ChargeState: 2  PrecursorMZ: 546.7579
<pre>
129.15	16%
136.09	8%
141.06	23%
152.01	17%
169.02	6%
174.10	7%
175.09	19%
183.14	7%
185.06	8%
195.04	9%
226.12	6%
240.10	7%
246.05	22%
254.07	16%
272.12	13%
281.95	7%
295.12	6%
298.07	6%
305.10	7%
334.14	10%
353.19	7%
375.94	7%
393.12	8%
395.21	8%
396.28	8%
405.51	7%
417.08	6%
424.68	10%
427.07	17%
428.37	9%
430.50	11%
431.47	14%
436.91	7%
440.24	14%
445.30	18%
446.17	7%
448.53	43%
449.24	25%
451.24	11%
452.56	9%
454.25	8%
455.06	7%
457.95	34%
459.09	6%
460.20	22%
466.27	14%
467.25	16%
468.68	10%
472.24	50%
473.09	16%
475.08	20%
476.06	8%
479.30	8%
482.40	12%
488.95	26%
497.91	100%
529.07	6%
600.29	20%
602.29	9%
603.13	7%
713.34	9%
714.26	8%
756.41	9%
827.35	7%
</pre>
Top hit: DS[Phospho]PLKPEAR (near certain, 99%)
Formula: C43H74N13O18P | Theoretical neutral mass: 1091.5012 Da | Precursor mass error: +0.0 ppm | Matched intensity: 33% | Bonds covered: 5 of 8 | Protein match: Protein prune homolog 2 (Prune2, Q52KR3) | Location: 2539-2547 | Organism: Mus musculus | Measured neutral mass: 1091.501 Da
Fragment annotation: y1 = 175.09, b2-H3PO4 = 185.06, y2 = 246.05, b3-H3PO4 = 281.95, b4-H3PO4 = 395.21, y4-H2O = 454.25, y4 = 472.24, y4 isotope = 473.09, b4-H2O = 475.08, b4-H2O isotope = 476.06, precursor-H3PO4^2+ = 497.91, y5 = 600.29, y6 = 713.34

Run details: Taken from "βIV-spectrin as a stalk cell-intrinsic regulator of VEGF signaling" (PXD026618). Organism of origin: Mus musculus. Experimental condition: material: endothelial cells; extract: phosphopeptide enrichment, TiO2. Recorded on Orbitrap Fusion Lumos. MS2 resolution: low (0.5 m/z tolerance).